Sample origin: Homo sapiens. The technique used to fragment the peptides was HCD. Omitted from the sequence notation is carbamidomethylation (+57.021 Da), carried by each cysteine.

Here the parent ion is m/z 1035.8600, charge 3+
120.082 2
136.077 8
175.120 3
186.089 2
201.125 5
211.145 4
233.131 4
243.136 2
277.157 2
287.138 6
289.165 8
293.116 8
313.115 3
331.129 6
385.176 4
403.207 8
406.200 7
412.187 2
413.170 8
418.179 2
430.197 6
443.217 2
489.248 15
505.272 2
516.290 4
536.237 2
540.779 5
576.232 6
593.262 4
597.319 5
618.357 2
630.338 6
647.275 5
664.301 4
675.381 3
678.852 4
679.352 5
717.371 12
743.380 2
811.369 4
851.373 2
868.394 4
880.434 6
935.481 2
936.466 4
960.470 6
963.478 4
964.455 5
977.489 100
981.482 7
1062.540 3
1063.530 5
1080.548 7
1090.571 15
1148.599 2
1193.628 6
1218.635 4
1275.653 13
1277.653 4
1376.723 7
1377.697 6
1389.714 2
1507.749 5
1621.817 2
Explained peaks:
- y1, 175.12
- y2, 289.17
- y3, 403.21
- y4, 516.29
- y5, 630.34
- y6, 717.37
- y7, 880.43
- y8, 977.49
- y8++, 489.25
- y9, 1090.57
- y10, 1218.64
- y11, 1275.65
- y13, 1507.75
- b3, 331.13
- b4, 430.20
- b5, 593.26
- b6, 664.30
- b7, 811.37
- b8, 868.39
- b9, 981.48
- b10, 1080.55
- b11, 1193.63
- y8-NH3, 960.47
- b3-H2O, 313.12
- b4-H2O, 412.19
- b4-NH3, 413.17
- b5-NH3, 576.23
- b6-NH3, 647.28
- b8-NH3, 851.37
- b9-NH3, 964.46
- b10-H2O, 1062.54
- b10-NH3, 1063.53
- int GQ, 186.09
- int LP, 211.15
- int EL, 243.14
- int LY, 277.16
- int TGQ, 287.14
- int YE, 293.12
- int LYE, 406.20
- int MTGQ, 418.18
- int VLYE, 505.27
- imm. F, 120.08
- imm. Y, 136.08
Top hit: QSDVYAFGIVLYELMTGQLPYSNINNR (99%)
PTMs: none
Calculated monoisotopic mass: 3104.5277 Da
Precursor error: +9.8 ppm
Cleavages seen: 21 of 26
Source protein: Serine/threonine-protein kinase B-raf (BRAF, P15056)
Observed mass: 3104.558 Da
Residues whose order the peaks leave open: Q1-D3, Y12-L14, M15-T16